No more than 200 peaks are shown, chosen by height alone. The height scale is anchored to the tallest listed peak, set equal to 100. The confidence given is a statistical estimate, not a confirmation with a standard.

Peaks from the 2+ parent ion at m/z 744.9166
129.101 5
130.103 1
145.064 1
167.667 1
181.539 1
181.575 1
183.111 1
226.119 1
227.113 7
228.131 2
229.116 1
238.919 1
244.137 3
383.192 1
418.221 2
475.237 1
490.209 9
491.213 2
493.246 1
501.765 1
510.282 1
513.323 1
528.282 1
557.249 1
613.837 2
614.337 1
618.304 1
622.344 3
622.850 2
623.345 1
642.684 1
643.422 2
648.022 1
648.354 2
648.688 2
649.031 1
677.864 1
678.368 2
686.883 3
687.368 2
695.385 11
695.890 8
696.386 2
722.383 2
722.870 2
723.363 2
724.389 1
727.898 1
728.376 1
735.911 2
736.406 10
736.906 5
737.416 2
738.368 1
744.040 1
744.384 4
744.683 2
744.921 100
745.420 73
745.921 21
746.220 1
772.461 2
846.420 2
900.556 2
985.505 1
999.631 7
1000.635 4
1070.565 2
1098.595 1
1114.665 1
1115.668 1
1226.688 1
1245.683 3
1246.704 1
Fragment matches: y5 (643.422) | y6 (772.461) | y8 (999.631) | y9 (1114.665) | y10 (1245.683) | b2 (244.137) | b4 (490.209) | b5 (618.304) | b7 (846.420) | b8++ (501.765) | b10++ (622.344) | y2-NH3 (229.116) | b2-NH3 (227.113) | b8-NH3 (985.505) | b8-NH3++ (493.246) | b10-NH3 (1226.688) | b10-NH3++ (613.837) | b11-NH3++ (677.864) | parent-H2O++ (735.911) | parent-NH3++ (736.406) | parent++ (744.921) | b4 isotope (491.213) | b10-NH3++ isotope (614.337) | b10++ isotope (622.850) | b11-NH3++ isotope (678.368) | parent-NH3++ isotope (736.906) | parent++ isotope (745.420) | parent++ 2nd isotope (745.921) | y8 isotope (1000.635) | y9 isotope (1115.668)
Top hit: SRMDKVERLKQV
Certainty: 99%
Molecular formula: C62H113N21O19S
Calculated mass: 1487.8242 Da
Precursor mass error: -3.7 ppm
Cleavages seen: 8 of 11
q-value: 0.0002
Taxon: Homo sapiens
Residues the ladder does not order: S1-R2, L9-K10, Q11-V12

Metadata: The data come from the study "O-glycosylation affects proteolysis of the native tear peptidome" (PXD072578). The sample material stems from Homo sapiens. Take into account that no protease digestion was applied to these peptides. Instrument used: Orbitrap Eclipse. Fragmentation used: HCD.